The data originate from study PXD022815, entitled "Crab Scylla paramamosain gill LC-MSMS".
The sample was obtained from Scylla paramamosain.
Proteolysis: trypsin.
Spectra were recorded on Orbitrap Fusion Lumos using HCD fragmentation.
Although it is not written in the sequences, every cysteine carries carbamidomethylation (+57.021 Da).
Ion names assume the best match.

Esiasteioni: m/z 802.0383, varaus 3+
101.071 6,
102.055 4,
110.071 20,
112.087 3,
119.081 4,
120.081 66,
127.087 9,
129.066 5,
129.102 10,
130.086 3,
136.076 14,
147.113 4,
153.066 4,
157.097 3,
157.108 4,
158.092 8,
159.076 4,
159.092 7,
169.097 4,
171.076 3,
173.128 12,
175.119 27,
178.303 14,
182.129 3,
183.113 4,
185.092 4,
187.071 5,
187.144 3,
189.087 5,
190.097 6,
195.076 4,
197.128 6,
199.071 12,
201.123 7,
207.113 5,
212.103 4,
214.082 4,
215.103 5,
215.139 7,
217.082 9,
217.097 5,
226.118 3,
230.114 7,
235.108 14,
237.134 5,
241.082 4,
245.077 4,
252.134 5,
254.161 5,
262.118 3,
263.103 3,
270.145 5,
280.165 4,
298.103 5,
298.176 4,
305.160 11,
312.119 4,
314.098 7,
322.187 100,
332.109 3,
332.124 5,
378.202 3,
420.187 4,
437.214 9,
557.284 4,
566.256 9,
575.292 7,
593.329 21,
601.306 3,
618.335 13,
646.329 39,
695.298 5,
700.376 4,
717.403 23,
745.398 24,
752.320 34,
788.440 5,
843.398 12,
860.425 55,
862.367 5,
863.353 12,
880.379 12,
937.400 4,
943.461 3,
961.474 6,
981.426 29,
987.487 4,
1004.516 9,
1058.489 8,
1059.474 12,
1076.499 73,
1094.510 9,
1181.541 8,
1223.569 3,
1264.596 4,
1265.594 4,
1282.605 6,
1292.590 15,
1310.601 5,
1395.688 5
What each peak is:
175.119 y1 +R
322.187 y2 +F
437.214 y3 +D
566.256 y4 +E
695.298 y5 +E
752.320 y6 +G
880.379 y7 +Q
981.426 y8 +T
1094.510 y9 +L
1181.541 y10 +S
254.161 b2 +RP
575.292 b5 +SFS
646.329 b6 +A
745.398 b7 +V
860.425 b8 +D
961.474 b9 +T
1076.499 b10 +D
1223.569 b11 +F
1310.601 b12 +S
157.108 y1-H2O
158.092 y1-NH3
305.160 y2-NH3
420.187 y3-NH3
862.367 y7-H2O
863.353 y7-NH3
237.134 b2-NH3
557.284 b5-H2O
843.398 b8-NH3
943.461 b9-H2O
1058.489 b10-H2O
1059.474 b10-NH3
1292.590 b12-H2O
618.335 a6
717.403 a7
1282.605 a12
157.097 internal PS-CO
159.076 internal SA
173.128 internal SL-CO
183.113 internal SL-H2O
185.092 internal PS
187.071 internal GE
187.144 internal LT-CO
189.087 internal DT-CO
197.128 internal LT-H2O
199.071 internal DT-H2O
201.123 internal SL
207.113 internal SF-CO
212.103 internal TQ-H2O
215.103 internal VD
215.139 internal LT
217.082 internal DT
217.097 internal SF-H2O
230.114 internal TQ
235.108 internal SF
245.077 internal ED
263.103 internal DF
314.098 internal DTD-H2O
332.109 internal DTD
101.071 imm(Q)
102.055 imm(E)
112.087 imm(R-NH3)
120.081 imm(F)
Sequence: RPSFSAVDTDFSLTQGEEDFR
Estimated probability: 0.99
Modified residues: none
Elemental formula: C104H154N28O38
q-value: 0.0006
Neutral mass: 2403.093 Da
Order taken from the database: R1-P2, S3-S5